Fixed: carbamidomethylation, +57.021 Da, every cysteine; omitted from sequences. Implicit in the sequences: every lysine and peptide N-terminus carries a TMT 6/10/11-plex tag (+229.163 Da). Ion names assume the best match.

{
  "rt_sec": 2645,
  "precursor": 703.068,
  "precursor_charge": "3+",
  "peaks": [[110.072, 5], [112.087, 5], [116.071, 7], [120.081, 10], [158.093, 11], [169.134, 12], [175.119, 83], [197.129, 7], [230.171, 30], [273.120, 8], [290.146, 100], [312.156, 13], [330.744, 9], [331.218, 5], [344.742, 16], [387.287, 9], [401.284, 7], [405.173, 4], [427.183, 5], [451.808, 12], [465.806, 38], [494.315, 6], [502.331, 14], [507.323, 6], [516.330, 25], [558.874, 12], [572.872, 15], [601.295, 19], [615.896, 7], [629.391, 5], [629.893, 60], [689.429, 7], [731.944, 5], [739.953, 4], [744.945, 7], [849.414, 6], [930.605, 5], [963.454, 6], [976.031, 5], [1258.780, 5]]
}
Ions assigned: y1 +R = 175.119; y2 +D = 290.146; y3 +D = 405.173; y5 +PV = 601.295; y7 +FT = 849.414; y8 +N = 963.454; b1 +T = 331.218; b2 2+ +K = 344.742; b3 2+ +I = 401.284; b4 +E = 930.605; b4 2+ = 465.806; b5 2+ +T = 516.330; b6 2+ +L = 572.872; b7 +N = 1258.780; b7 2+ = 629.893; y1-NH3 = 158.093; y2-NH3 = 273.120; b5-H2O 2+ = 507.323; b9-H2O 2+ = 744.945; int PV-CO = 169.134; int PV = 197.129; int PVD = 312.156; int PVDD = 427.183; imm(R-NH3) = 112.087; imm(F) = 120.081; tag ion = 230.171
ID: TKIETLNFTPVDDR
Estimated confidence: 99%
Mods: only the fixed ones | Molecular formula: C88[13C]8H157N21[15N]2O29 | Explained intensity: 83% | Bonds covered: 11 of 13 | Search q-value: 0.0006 | Protein: Nebulin (Neb, A0A571BF58) | Residues: 4873-4886 | Neutral mass: 2106.182 Da | Order not fixed by the main ion series: F8-T9, P10-V11

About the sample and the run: The sample derives from Mus musculus. Protein cleavage by trypsin. Mass spectrometer Q Exactive, fragmentation HCD.